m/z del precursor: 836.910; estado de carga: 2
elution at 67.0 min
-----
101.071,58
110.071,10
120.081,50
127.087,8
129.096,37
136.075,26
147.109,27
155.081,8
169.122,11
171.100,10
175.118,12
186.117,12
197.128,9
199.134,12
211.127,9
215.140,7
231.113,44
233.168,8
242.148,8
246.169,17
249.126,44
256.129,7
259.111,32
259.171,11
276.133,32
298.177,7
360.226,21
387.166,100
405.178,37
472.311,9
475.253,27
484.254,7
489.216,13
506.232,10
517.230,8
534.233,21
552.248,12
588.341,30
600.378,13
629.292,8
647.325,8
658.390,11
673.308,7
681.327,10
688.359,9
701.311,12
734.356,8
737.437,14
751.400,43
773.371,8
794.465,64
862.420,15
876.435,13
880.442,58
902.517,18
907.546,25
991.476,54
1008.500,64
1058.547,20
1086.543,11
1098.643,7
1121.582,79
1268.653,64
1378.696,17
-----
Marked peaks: {"101.071": "Q immonium", "120.081": "F immonium", "136.075": "Y immonium", "249.126": "a2", "259.111": "b2-H2O", "276.133": "int FQ", "360.226": "y3", "387.166": "b3-H2O", "405.178": "b3", "475.253": "y4", "534.233": "b4-H2O", "552.248": "b4", "588.341": "y5", "647.325": "b5-H2O", "751.400": "y6", "862.420": "y7-H2O", "880.442": "y7", "991.476": "y8-NH3", "1008.500": "y8", "1121.582": "y9", "1268.653": "y10", "1378.696": "y11-H2O"}
Call: EFQFLQEYLDNVK
Confidence in the match: 90%
Modified residues: none
Chemical formula: C78H113N17O24
Share of listed intensity explained: 61%
Bonds covered: 8 of 12
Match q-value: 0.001
Observed mass: 1671.805 Da

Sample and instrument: Digestion: trypsin.